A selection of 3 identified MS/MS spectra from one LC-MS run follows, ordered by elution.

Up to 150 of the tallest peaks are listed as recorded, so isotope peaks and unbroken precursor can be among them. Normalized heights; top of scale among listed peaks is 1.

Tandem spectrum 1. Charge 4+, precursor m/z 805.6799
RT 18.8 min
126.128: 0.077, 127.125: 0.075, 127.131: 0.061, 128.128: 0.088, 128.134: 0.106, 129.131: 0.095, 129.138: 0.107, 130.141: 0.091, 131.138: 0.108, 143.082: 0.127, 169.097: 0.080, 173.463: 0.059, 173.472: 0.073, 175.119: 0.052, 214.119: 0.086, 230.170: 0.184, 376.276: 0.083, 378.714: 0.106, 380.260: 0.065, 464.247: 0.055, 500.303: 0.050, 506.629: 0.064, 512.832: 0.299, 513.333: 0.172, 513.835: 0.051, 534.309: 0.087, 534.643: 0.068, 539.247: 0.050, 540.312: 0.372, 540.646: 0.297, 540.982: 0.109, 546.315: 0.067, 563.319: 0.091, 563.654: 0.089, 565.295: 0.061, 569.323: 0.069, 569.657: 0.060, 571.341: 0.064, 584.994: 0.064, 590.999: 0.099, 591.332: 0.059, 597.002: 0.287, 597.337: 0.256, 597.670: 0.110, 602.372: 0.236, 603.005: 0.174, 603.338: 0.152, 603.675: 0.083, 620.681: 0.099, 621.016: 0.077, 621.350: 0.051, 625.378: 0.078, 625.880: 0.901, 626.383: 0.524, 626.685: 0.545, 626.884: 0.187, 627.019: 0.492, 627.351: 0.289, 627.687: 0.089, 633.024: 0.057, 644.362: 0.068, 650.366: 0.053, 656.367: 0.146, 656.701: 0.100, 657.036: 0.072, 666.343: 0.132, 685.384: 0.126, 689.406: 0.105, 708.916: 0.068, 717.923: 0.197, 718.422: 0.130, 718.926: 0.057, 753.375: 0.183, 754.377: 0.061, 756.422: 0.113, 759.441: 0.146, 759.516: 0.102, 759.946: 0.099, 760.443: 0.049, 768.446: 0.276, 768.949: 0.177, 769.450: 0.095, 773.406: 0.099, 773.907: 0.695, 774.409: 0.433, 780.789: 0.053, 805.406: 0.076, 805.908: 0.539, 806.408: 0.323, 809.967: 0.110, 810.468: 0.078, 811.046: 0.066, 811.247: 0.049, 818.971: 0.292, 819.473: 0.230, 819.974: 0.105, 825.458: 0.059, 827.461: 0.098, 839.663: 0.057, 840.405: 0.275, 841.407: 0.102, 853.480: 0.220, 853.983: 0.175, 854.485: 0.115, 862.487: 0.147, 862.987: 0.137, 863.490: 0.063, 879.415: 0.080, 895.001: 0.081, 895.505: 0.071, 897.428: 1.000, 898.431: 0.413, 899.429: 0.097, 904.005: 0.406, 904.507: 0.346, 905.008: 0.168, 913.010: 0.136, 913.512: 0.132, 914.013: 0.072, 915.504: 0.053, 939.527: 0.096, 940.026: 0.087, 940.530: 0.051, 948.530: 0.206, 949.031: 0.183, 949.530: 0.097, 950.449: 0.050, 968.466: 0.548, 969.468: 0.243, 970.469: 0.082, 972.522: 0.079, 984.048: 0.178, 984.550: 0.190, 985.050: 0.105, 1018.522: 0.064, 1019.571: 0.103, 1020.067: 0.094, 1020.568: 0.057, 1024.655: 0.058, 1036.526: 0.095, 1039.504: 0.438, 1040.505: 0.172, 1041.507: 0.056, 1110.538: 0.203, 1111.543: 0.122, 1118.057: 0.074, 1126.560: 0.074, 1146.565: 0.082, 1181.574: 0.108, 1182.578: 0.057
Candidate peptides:
1. [+229.1629]-TAK[+229.1629]PPAPEPSTTSTAAAAAAAGSSTTTTSR with an M+1 precursor | confident
Protein's organism: Chaetomium thermophilum
Ions assigned:
126.128	reporter
127.125	reporter
127.131	reporter
128.128	reporter
128.134	reporter
129.131	reporter
129.138	reporter
130.141	reporter
131.138	reporter
143.082	int. AA
169.097	int. PA
175.119	y1
214.119	int. AAA
230.170	whole tag
380.260	b3^2
464.247	y4
512.832	b6^2
513.333	b6^2 iso1
513.835	b6^2 iso2
565.295	y5
625.880	b8^2
626.383	b8^2 iso1
626.884	b8^2 iso2
666.343	y6
708.916	b10-H2O^2
717.923	b10^2
718.422	b10^2 iso1
718.926	b10^2 iso2
753.375	y7
754.377	y7 iso1
759.441	b11-H2O^2
759.516	b3
759.946	b11-H2O^2 iso1
760.443	b11-H2O^2 iso2
768.446	b11^2
768.949	b11^2 iso1
769.450	b11^2 iso2
809.967	b12-H2O^2
810.468	b12-H2O^2 iso1
818.971	b12^2
819.473	b12^2 iso1
819.974	b12^2 iso2
840.405	y8
841.407	y8 iso1
853.480	b13-H2O^2
853.983	b13-H2O^2 iso1
854.485	b13-H2O^2 iso2
862.487	b13^2
862.987	b13^2 iso1
863.490	b13^2 iso2
879.415	y9-H2O
897.428	y9
898.431	y9 iso1
899.429	y9 iso2
904.005	b14-H2O^2
904.507	b14-H2O^2 iso1
905.008	b14-H2O^2 iso2
913.010	b14^2
913.512	b14^2 iso1
914.013	b14^2 iso2
939.527	b15-H2O^2
940.026	b15-H2O^2 iso1
940.530	b15-H2O^2 iso2
948.530	b15^2
949.031	b15^2 iso1
949.530	b15^2 iso2
950.449	y10-H2O
968.466	y10
969.468	y10 iso1
970.469	y10 iso2
984.048	b16^2
984.550	b16^2 iso1
985.050	b16^2 iso2
1019.571	b17^2
1020.067	b17^2 iso1
1020.568	b17^2 iso2
1024.655	b6
1039.504	y11
1040.505	y11 iso1
1041.507	y11 iso2
1110.538	y12
1111.543	y12 iso1
1181.574	y13
1182.578	y13 iso1

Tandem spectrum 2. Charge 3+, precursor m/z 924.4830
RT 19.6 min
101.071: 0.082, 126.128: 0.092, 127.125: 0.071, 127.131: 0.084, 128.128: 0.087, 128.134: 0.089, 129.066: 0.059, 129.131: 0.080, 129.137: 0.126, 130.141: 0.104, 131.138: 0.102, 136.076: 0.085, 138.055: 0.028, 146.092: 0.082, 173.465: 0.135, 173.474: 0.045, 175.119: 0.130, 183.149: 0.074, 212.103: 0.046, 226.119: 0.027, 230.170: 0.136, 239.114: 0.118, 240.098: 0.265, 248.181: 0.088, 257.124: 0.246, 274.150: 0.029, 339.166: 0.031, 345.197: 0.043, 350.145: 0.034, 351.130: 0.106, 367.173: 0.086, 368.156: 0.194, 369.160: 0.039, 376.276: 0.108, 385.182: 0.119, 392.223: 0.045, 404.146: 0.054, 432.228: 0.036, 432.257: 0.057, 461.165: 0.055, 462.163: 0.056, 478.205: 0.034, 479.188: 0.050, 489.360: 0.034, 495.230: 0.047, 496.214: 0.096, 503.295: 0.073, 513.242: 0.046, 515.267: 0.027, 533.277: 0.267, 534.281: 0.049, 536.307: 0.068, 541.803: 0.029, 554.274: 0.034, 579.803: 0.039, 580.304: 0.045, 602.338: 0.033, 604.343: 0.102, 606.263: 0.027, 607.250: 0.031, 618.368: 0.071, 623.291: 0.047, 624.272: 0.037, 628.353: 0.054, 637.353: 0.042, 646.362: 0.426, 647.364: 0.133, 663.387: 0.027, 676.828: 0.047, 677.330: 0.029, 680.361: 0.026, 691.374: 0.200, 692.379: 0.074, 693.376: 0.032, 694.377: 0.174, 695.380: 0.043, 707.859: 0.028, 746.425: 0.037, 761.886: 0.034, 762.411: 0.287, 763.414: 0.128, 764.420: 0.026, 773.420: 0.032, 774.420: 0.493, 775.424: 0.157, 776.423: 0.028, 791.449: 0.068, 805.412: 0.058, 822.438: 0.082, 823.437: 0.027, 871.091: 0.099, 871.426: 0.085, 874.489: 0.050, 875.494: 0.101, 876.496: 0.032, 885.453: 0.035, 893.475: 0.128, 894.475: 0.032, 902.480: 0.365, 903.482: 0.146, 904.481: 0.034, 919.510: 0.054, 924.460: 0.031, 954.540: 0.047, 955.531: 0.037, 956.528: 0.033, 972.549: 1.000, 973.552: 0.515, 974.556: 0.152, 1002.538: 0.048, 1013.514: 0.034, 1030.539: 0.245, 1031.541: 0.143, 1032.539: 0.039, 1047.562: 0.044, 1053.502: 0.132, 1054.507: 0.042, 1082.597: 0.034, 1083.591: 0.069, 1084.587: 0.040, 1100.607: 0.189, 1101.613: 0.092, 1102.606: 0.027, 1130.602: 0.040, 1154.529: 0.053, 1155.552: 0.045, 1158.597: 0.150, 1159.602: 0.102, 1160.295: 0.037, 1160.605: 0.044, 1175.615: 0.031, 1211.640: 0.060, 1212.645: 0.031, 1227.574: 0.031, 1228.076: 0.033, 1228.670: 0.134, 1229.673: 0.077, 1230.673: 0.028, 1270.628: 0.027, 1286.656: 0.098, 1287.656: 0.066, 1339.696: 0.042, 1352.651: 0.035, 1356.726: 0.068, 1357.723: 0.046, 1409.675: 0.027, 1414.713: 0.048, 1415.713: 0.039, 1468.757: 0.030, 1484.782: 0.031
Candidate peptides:
1. [+229.1629]-DSTIQQQQQQQQQPIASTAGSIR with an M+1 precursor | confident
Protein's organism: Chaetomium thermophilum
Ions assigned:
101.071	imm(Q)
126.128	reporter
127.125	reporter
127.131	reporter
128.128	reporter
128.134	reporter
129.066	int. AG
129.131	reporter
129.137	reporter
130.141	reporter
131.138	reporter
175.119	y1
226.119	int. QP
230.170	whole tag
257.124	int. QQ
345.197	b1
385.182	int. QQQ
432.228	b2
432.257	y4
503.295	y5
513.242	int. QQQQ
515.267	b3-H2O
533.277	b3
534.281	b3 iso1
541.803	y11-H2O^2
604.343	y6
618.368	a4
628.353	b4-H2O
646.362	b4
647.364	b4 iso1
691.374	y7
692.379	y7 iso1
693.376	y7 iso2
746.425	a5
762.411	y8
763.414	y8 iso1
764.420	y8 iso2
774.420	b5
775.424	b5 iso1
776.423	b5 iso2
874.489	a6
875.494	y9
876.496	y9 iso1
885.453	b6-NH3
902.480	b6
903.482	b6 iso1
904.481	b6 iso2
954.540	y10-H2O
955.531	y10-NH3
956.528	y10-NH3 iso1
972.549	y10
973.552	y10 iso1
974.556	y10 iso2
1002.538	a7
1013.514	b7-NH3
1030.539	b7
1031.541	b7 iso1
1032.539	b7 iso2
1082.597	y11-H2O
1083.591	y11-NH3
1084.587	y11-NH3 iso1
1100.607	y11
1101.613	y11 iso1
1130.602	a8
1158.597	b8
1159.602	b8 iso1
1160.605	b8 iso2
1211.640	y12-NH3
1212.645	y12-NH3 iso1
1228.670	y12
1229.673	y12 iso1
1230.673	y12 iso2
1286.656	b9
1287.656	b9 iso1
1339.696	y13-NH3
1356.726	y13
1357.723	y13 iso1
1414.713	b10
1415.713	b10 iso1
1484.782	y14

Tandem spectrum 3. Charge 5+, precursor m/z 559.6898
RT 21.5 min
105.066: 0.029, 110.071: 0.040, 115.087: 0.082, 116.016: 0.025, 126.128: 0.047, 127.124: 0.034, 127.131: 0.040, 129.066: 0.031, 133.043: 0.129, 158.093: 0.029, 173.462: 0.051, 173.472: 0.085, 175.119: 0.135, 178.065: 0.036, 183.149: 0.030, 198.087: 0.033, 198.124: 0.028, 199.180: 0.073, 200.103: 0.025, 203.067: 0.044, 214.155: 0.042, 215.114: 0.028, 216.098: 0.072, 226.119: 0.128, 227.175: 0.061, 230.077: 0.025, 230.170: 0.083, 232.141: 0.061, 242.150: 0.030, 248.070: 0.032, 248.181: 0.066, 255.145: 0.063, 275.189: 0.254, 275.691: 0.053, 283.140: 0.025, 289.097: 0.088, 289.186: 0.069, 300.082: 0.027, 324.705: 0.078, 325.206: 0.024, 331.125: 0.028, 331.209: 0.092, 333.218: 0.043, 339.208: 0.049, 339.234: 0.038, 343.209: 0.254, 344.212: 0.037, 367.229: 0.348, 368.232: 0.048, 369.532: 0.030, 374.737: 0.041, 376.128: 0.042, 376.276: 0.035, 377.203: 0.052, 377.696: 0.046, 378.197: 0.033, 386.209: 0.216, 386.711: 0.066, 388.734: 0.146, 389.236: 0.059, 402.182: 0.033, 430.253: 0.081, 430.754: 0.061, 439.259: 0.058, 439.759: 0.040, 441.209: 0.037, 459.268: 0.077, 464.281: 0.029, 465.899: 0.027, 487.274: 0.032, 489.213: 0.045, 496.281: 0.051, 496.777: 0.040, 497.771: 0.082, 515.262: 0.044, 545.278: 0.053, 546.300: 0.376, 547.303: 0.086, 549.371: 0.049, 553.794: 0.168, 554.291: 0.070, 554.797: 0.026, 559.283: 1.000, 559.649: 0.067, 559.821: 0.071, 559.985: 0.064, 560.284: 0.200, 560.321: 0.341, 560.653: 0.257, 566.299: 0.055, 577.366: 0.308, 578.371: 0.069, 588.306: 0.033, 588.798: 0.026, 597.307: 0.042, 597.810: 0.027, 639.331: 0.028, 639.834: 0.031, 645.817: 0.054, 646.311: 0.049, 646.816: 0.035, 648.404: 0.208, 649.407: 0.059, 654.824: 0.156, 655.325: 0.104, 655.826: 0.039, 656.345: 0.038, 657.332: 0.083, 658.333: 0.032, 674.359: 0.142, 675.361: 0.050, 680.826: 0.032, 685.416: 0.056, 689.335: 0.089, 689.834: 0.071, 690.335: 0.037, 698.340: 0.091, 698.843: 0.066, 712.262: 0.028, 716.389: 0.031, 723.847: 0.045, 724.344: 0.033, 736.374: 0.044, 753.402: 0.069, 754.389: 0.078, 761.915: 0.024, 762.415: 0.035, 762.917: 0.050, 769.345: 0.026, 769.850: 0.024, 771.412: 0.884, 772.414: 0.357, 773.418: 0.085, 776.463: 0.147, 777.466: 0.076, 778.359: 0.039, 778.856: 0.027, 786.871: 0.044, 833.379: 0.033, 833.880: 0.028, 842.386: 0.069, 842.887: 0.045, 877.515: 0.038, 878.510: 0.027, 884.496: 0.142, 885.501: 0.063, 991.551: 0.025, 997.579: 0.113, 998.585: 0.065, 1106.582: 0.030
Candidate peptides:
1. [+229.1629]-HPIAQTNDSDSC[+57.0215]QIIIPQSQVGR with an M+1 precursor | confident
Protein's organism: Chaetomium thermophilum
Ions assigned:
110.071	imm(H)
126.128	reporter
127.124	reporter
127.131	reporter
133.043	imm(C(cam))
158.093	y1-NH3
175.119	y1
198.087	int. TN-H2O
198.124	int. PQ-CO
199.180	int. II-CO
200.103	int. AQ
203.067	int. DS
214.155	int. QI-CO
215.114	y2-NH3
216.098	int. TN
226.119	int. PQ
227.175	int. II
230.077	int. ND
230.170	whole tag
232.141	y2
242.150	int. QI
248.070	int. SC[+57.0215]
289.097	int. C[+57.0215]Q
289.186	b3^2
324.705	b4^2
325.206	b4^2 iso1
331.125	int. TND
331.209	y3
339.234	a1
367.229	b1
368.232	b1 iso1
376.128	int. SC[+57.0215]Q
377.203	y7-H2O^2
377.696	y7-NH3^2
378.197	y7-NH3^2 iso1
386.209	y7^2
386.711	y7^2 iso1
388.734	b5^2
389.236	b5^2 iso1
402.182	int. C[+57.0215]QI
430.253	b6-H2O^2
430.754	b6-H2O^2 iso1
439.259	b6^2
439.759	b6^2 iso1
441.209	int. PQSQ
459.268	y4
464.281	b2
487.274	b7-H2O^2
489.213	int. SC[+57.0215]QI
496.281	b7^2
515.262	int. C[+57.0215]QII
545.278	b8-NH3^2
546.300	y5
547.303	y5 iso1
549.371	a3
553.794	b8^2
554.291	b8^2 iso1
554.797	b8^2 iso2
577.366	b3
578.371	b3 iso1
588.306	b9-H2O^2
588.798	b9-NH3^2
597.307	b9^2
597.810	b9^2 iso1
645.817	b10-H2O^2
646.311	b10-NH3^2
646.816	b10-NH3^2 iso1
648.404	b4
649.407	b4 iso1
654.824	b10^2
655.325	b10^2 iso1
655.826	b10^2 iso2
656.345	y6-H2O
657.332	y6-NH3
658.333	y6-NH3 iso1
674.359	y6
675.361	y6 iso1
689.335	b11-H2O^2
689.834	b11-H2O^2 iso1
690.335	b11-H2O^2 iso2
698.340	b11^2
698.843	b11^2 iso1
753.402	y7-H2O
754.389	y7-NH3
769.345	b12-H2O^2
769.850	b12-H2O^2 iso1
771.412	y7
772.414	y7 iso1
773.418	y7 iso2
776.463	b5
777.466	b5 iso1
778.359	b12^2
778.856	b12^2 iso1
833.379	b13-H2O^2
833.880	b13-H2O^2 iso1
842.386	b13^2
842.887	b13^2 iso1
877.515	b6
878.510	b6 iso1
884.496	y8
885.501	y8 iso1
991.551	b7
997.579	y9
998.585	y9 iso1
1106.582	b8

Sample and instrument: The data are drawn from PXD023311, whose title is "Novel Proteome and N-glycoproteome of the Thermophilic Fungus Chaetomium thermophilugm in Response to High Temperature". Taxonomy: Thermochaetoides thermophila. Experimental condition: strain: CGMCC 3.17990; material: mycelium; medium: CCM medium; time: 3 days growth; temperature: 30, 50 and 55 °C mixed in one TMT set; fraction: 2. Enzymatic digestion was performed using trypsin. Spectra were recorded on Q Exactive Plus using HCD fragmentation.